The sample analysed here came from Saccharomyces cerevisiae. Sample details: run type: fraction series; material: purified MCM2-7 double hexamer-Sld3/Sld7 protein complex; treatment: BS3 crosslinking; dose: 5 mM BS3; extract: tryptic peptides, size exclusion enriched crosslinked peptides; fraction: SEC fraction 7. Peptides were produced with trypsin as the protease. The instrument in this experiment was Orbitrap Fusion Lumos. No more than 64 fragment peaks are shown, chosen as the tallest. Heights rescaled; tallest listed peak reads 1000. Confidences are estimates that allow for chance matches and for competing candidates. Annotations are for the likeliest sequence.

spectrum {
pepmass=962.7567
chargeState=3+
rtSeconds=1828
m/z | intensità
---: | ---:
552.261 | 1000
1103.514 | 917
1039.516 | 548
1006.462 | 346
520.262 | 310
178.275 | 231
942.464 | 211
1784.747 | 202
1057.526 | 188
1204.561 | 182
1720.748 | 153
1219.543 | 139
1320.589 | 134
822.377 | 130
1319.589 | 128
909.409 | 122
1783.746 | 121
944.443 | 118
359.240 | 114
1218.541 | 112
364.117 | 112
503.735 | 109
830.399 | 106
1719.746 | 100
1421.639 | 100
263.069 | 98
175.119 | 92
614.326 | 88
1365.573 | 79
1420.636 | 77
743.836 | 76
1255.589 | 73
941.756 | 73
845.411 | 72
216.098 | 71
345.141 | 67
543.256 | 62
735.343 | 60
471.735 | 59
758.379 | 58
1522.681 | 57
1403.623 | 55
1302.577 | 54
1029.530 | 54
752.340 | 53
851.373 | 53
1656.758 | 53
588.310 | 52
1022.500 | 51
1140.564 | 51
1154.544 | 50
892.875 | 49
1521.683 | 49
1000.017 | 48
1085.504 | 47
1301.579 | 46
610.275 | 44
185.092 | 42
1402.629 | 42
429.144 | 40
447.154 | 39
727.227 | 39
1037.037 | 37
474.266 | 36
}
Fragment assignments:
* 175.119 = y1
* 359.240 = y3
* 474.266 = y4
* 588.310 = y5
* 735.343 = y6
* 822.377 = y7
* 909.409 = y8
* 1006.462 = y9
* 503.735 = y9^2+
* 1103.514 = y10
* 552.261 = y10^2+
* 1218.541 = y11
* 216.098 = b2
* 345.141 = b3
* 614.326 = b5
* 830.399 = b7
* 944.443 = b8
* 1057.526 = b9
* 1783.746 = b15
* 758.379 = y7-CH4SO
* 845.411 = y8-CH4SO
* 942.464 = y9-CH4SO
* 471.735 = y9-CH4SO^2+
* 1085.504 = y10-H2O
* 543.256 = y10-H2O^2+
* 1154.544 = y11-CH4SO
* 1039.516 = b9-H2O
* 520.262 = b9-H2O^2+
* 1029.530 = a9
* 185.092 = PS internal
* 1219.543 = y11 13C
* 1784.747 = b15 13C
Interpretation: TNEIRSENLM(diox)DTTMDPPSSM(ox)NDALR
ID confidence: low
Other candidates: TNEIRSENLMDTTM(diox)DPPSSM(ox)NDALR - very low
These differ only in where the modification sits.
Source protein: DNA replication licensing factor MCM7 (MCM7, P38132)
Protein positions: 158-182